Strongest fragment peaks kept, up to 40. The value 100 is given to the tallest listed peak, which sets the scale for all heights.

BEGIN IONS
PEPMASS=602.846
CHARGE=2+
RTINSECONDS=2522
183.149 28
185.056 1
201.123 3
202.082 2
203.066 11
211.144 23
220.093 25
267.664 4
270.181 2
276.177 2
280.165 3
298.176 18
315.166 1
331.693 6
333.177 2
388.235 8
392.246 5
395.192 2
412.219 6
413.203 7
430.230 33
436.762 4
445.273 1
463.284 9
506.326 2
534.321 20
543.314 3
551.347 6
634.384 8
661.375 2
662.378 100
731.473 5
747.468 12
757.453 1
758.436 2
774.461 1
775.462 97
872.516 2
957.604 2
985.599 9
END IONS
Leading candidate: (tmtpro)-SAAQLPLSN
Match confidence: 0.99
Modifications: a TMTpro tag on the N-terminus
Bond coverage: 7 of 8
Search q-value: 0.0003
Species: Mus musculus
Neutral mass: 1203.677 Da
Specificity: one end was not made by the enzyme
Labelled peaks: internal LP-CO = 183.149 | internal LS = 201.123 | y2-H2O = 202.082 | y2-NH3 = 203.066 | internal LP = 211.144 | y2 = 220.093 | internal PLS-H2O = 280.165 | internal PLS = 298.176 | y3-H2O = 315.166 | y3 = 333.177 | b1 = 392.246 | y4-H2O = 412.219 | y4-NH3 = 413.203 | y4 = 430.230 | b2-H2O = 445.273 | b2 = 463.284 | a3 = 506.326 | b3 = 534.321 | y5 = 543.314 | a4 = 634.384 | b4 = 662.378 | a5 = 747.468 | b5-H2O = 757.453 | b5-NH3 = 758.436 | b5 = 775.462 | b6 = 872.516 | a7 = 957.604 | b7 = 985.599

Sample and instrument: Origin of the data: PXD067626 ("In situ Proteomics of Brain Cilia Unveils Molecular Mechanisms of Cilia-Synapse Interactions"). Derived from Mus musculus. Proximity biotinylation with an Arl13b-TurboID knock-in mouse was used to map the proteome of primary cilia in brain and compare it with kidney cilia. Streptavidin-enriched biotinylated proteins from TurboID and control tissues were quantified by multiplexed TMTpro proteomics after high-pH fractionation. Recorded for this sample: extract: streptavidin-enriched biotinylated proteins; fraction: fraction 5. The proteins underwent trypsin digestion. Peptides were fragmented with HCD.